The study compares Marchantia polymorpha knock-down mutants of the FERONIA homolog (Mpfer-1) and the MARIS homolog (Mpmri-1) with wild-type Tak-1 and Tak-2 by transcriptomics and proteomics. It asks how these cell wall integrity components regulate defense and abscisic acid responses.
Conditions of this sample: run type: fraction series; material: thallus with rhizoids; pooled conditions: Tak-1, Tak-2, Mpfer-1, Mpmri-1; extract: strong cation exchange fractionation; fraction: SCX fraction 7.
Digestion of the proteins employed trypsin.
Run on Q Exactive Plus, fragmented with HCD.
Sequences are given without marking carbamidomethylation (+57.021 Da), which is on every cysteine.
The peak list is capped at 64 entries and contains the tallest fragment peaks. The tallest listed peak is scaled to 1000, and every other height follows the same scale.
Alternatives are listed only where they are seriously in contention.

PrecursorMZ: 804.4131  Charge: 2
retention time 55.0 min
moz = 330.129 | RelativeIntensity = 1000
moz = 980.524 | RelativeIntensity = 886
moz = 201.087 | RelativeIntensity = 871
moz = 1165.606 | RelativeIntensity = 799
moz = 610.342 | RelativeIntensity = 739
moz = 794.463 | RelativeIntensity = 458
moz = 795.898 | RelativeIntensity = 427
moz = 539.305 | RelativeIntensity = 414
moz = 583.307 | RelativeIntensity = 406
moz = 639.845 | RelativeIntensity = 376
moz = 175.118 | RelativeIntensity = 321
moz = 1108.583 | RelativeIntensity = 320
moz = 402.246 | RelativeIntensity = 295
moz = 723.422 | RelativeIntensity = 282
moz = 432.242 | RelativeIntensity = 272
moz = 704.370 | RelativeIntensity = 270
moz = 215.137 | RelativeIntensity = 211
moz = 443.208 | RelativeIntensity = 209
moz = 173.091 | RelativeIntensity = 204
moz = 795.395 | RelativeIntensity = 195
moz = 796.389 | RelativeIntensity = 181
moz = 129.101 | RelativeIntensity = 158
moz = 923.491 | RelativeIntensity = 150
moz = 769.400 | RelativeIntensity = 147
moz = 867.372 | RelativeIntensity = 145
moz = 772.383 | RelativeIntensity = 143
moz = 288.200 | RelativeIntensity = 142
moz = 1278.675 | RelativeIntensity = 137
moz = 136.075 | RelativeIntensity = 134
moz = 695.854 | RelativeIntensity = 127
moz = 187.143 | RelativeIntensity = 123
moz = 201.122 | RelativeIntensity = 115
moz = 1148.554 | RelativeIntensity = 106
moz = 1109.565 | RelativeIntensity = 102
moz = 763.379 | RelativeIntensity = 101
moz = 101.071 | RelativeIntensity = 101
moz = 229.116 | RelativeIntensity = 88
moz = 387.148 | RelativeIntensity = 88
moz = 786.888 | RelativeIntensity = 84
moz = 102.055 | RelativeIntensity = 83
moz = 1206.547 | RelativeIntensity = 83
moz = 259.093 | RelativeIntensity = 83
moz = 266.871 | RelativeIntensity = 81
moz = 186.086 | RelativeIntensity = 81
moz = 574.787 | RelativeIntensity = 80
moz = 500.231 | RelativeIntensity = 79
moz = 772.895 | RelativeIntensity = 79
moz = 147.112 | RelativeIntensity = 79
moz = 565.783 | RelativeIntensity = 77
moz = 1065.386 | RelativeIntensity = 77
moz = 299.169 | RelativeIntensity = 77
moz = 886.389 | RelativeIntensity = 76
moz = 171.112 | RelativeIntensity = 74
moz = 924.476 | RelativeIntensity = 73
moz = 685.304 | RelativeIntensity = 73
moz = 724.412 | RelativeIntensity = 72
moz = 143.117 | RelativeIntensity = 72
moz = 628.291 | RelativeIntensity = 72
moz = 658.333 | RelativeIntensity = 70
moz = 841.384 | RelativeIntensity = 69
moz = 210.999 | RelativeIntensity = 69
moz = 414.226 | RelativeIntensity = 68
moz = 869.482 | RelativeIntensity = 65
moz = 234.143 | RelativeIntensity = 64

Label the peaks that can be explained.
y1 +R (175.12), y2 +L (288.20), y3 +N (402.25), y4 +H (539.31), y5 +A (610.34), y6 +I (723.42), y7 +A (794.46), y8 +E (923.49), y9 +G (980.52), y10 +Q (1108.58), y11 +G (1165.61), y11++ (583.31), y12 +L (1278.68), y12++ (639.85), y13++ +E (704.37), b2 +AE (201.09), b3 +E (330.13), b4 +L (443.21), b5 +G (500.23), b6 +Q (628.29), b7 +G (685.30), y11-NH3++ (574.79), y13-NH3++ (695.85), b9-H2O (867.37), a2 (173.09), parent-H2O++ (795.40), parent-NH3++ (795.90), internal LG-CO (143.12), internal LG (171.11), internal GQ (186.09), internal EE (259.09), internal LGQ (299.17), Q immonium (101.07), E immonium (102.06)

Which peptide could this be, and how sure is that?
AEELGQGEAIAHNLR
Confidence: 0.99

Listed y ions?
y1, y2, y3, y4, y5, y6, y7, y8, y9, y10, y11, y12 and y13.